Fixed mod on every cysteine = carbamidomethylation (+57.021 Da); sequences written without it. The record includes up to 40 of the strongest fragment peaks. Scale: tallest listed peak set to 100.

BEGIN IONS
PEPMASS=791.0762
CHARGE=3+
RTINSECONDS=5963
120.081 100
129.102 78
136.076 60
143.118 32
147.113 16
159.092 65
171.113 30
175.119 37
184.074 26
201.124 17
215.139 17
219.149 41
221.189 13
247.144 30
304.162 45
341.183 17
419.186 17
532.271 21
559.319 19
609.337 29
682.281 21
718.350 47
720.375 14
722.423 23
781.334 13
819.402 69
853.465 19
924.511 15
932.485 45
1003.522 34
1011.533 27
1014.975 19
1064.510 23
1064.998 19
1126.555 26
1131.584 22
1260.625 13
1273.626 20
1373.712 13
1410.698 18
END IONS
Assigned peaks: 143.118 (a2+), 159.092 (imm. W), 171.113 (b2+), 175.119 (y1+), 201.124 (LS internal), 215.139 (TL internal), 304.162 (y2+), 341.183 (b4-H2O+), 419.186 (y3+), 532.271 (y4+), 718.350 (y5+), 819.402 (y6+), 932.485 (y7+), 1003.522 (y8+), 1131.584 (y9+), 1260.625 (y10+), 1373.712 (y11+)
Proposed peptide: AVSTLSGPGVELEQALTWLDER
Chance of being right: 0.99
PTMs: none
Precursor mass error: +0.0 ppm
Share of listed intensity explained: 45%
Backbone bonds with an ion: 12 of 21
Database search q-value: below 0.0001
Species: Dicentrarchus labrax
Observed mass: 2370.207 Da

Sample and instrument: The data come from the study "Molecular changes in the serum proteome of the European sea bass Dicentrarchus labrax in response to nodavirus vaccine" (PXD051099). The sample derives from Dicentrarchus labrax. Experimental condition: material: blood serum. Protein cleavage by trypsin. Recorded on Orbitrap Exploris 480.